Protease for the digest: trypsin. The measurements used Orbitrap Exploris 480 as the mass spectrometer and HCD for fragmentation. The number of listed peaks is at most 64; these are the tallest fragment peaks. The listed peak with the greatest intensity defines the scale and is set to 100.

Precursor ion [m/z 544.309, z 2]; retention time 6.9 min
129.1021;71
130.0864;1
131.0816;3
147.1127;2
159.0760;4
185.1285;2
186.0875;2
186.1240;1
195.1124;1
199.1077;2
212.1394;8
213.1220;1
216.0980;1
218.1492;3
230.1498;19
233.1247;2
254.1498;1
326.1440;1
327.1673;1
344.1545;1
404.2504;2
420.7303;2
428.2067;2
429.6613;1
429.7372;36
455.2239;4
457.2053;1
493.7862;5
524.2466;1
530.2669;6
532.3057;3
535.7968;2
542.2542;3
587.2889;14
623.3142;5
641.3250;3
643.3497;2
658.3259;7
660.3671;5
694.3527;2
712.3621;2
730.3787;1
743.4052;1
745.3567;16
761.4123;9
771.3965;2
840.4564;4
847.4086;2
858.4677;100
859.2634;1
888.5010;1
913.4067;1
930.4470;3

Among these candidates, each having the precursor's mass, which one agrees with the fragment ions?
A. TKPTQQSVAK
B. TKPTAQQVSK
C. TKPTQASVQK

Candidate A, TKPTQQSVAK. Totals of matched b and y ions: 11 for A, 7 for B and 8 for C.

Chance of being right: 99%
Annotation:
129.1021	y1-H2O
130.0864	y1-NH3
147.1127	y1
199.1077	PT internal
212.1394	b2-H2O
213.1220	b2-NH3
216.0980	QS internal
218.1492	y2
230.1498	b2
326.1440	QQS-H2O internal
327.1673	PTQ internal
344.1545	QQS internal
404.2504	y4
420.7303	y8-H2O(2+)
429.7372	y8(2+)
455.2239	PTQQ internal
493.7862	y9(2+)
532.3057	y5
535.7968	parent-NH3(2+)
542.2542	PTQQS internal
641.3250	PTQQSV internal
660.3671	y6
743.4052	y7-H2O
761.4123	y7
771.3965	b7
840.4564	y8-H2O
858.4677	y8